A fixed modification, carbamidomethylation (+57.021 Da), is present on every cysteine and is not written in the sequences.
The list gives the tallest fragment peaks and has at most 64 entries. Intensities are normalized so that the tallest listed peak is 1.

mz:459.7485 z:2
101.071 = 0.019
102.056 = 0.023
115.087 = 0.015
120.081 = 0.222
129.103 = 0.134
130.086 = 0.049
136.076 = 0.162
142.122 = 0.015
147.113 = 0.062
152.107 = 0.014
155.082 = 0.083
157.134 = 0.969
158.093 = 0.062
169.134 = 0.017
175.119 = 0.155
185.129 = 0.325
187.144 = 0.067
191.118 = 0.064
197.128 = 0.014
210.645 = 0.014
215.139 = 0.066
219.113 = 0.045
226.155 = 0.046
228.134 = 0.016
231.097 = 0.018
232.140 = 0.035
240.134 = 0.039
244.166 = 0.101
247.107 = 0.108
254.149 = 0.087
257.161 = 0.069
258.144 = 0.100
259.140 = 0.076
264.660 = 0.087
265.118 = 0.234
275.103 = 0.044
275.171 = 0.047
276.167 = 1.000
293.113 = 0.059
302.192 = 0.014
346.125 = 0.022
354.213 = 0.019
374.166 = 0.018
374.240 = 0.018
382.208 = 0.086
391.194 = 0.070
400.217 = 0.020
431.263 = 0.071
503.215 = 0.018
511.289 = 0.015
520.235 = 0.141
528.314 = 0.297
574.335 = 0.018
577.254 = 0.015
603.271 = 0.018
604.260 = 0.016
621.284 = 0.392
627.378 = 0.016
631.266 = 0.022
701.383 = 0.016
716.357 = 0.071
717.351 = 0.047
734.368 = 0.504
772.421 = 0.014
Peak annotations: 102.056 -> Imm-E; 157.134 -> a2; 158.093 -> y1-NH3; 175.119 -> y1; 185.129 -> b2; 187.144 -> int(LT-CO); 197.128 -> int(LT-H2O); 215.139 -> int(LT); 231.097 -> int(TE); 259.140 -> y2-NH3; 276.167 -> y2; 346.125 -> int(TED); 374.166 -> y3-NH3; 391.194 -> y3; 503.215 -> y4-NH3; 520.235 -> y4; 603.271 -> y5-H2O; 604.260 -> y5-NH3; 621.284 -> y5; 716.357 -> y6-H2O; 734.368 -> y6
Top candidate: AILTEDTR (99%)
PTMs: none | Precursor mass error: +0.7 ppm | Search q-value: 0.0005 | Protein: NAD(P)-binding domain-containing protein (PHATRDRAFT_26382, B7FVE3) | Neutral mass: 917.482 Da

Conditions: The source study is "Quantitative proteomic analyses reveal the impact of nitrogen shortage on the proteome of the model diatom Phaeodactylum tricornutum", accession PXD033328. The sample material stems from Phaeodactylum tricornutum. Recorded for this sample: strain: Pt1 CCMP2561; material: cells; time: 7 days. Proteins were cut into peptides with trypsin. Fragment spectra were generated by HCD and measured on Q Exactive HF.